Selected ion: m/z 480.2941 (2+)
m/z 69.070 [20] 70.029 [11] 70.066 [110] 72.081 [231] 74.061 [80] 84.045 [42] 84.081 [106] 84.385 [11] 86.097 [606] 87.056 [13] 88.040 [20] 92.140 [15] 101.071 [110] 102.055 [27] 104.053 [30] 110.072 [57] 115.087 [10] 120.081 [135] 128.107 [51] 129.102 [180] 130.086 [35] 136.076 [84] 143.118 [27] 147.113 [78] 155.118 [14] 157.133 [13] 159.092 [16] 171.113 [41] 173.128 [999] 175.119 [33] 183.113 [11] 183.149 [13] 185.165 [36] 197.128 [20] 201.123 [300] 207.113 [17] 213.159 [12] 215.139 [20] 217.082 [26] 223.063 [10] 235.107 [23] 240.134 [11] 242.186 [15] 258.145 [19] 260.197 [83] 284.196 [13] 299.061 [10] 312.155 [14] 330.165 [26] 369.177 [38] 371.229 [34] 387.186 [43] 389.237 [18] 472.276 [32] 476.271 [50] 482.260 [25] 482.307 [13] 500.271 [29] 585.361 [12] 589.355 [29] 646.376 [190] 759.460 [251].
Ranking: {"TVIGLSELK": "secure"}
Modifications: none
Chemical formula: C43H78N10O14
Precursor mass error: +3.9 ppm
Intensity explained: 78%
Cleavages seen: 7 of 8
Protein: L-fucose isomerase C-terminal domain-containing protein (RIL182_01265, C7GDQ7)
What each peak is: 147.113 y1 | 260.197 y2 | 389.237 y3 | 476.271 y4 | 589.355 y5 | 646.376 y6 | 759.460 y7 | 201.123 b2 | 371.229 b4 | 129.102 y1-H2O | 130.086 y1-NH3 | 242.186 y2-H2O | 183.113 b2-H2O | 74.061 a1 | 173.128 a2 | 143.118 internal IG-CO | 171.113 internal IG | 185.165 internal VI-CO | 213.159 internal VI | 217.082 internal SE | 240.134 internal GLS-H2O | 258.145 internal GLS | 284.196 internal IGL | 312.155 internal LSE-H2O | 330.165 internal LSE | 387.186 internal GLSE | 72.081 Imm-V | 84.045 Imm-E-H2O | 84.081 Imm-K-NH3 | 86.097 Imm-L/I | 102.055 Imm-E

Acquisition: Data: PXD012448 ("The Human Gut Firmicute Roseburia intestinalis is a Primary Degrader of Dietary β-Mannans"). The sample under study is from Roseburia intestinalis L1-82. Sample conditions: strain: L1-82; genome: PRJNA30005; medium: YCFA with 0.5% glucose; time: mid-exponential phase. The digestion used trypsin. Mass spectrometer Q Exactive, fragmentation HCD.